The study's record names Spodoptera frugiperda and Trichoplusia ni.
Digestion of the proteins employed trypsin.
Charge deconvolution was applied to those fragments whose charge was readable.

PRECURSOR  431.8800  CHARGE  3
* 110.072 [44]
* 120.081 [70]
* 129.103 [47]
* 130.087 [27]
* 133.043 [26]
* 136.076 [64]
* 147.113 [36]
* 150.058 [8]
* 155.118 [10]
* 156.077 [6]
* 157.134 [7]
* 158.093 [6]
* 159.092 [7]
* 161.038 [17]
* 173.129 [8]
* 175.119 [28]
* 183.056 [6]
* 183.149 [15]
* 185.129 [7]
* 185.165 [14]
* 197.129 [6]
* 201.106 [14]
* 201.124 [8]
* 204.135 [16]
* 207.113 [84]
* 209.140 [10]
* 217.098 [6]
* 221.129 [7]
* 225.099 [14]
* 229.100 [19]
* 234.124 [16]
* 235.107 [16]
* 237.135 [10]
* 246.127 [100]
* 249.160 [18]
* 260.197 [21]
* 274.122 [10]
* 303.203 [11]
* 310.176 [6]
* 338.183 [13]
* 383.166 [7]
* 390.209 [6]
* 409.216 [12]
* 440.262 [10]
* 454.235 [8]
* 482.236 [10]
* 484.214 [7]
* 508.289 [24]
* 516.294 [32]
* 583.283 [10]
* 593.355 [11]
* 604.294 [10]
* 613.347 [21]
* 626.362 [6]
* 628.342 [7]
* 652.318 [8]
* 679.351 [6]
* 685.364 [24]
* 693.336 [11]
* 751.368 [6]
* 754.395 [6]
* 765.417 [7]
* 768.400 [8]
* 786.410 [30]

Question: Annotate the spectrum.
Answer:
* 147.113 = y1+ +K
* 204.135 = y2+ +G
* 303.203 = y3+ +V
* 440.262 = y4+ +H
* 628.342 = y6+ +ST
* 685.364 = y7+ +G
* 786.410 = y8+ +T
* 274.122 = b2+ +C(+57.02)I
* 129.103 = y1-H2O+
* 130.087 = y1-NH3+
* 768.400 = y8-H2O+
* 133.043 = a1+
* 246.127 = a2+
* 338.183 = int. THV
* 383.166 = int. GSTH
* 110.072 = Imm-H
* 120.081 = Imm-F

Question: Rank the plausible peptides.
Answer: C(+57.02)ISFTGSTHVGK (99%)

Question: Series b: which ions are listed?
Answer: b2.

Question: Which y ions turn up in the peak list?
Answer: y1, y2, y3, y4, y6, y7 and y8.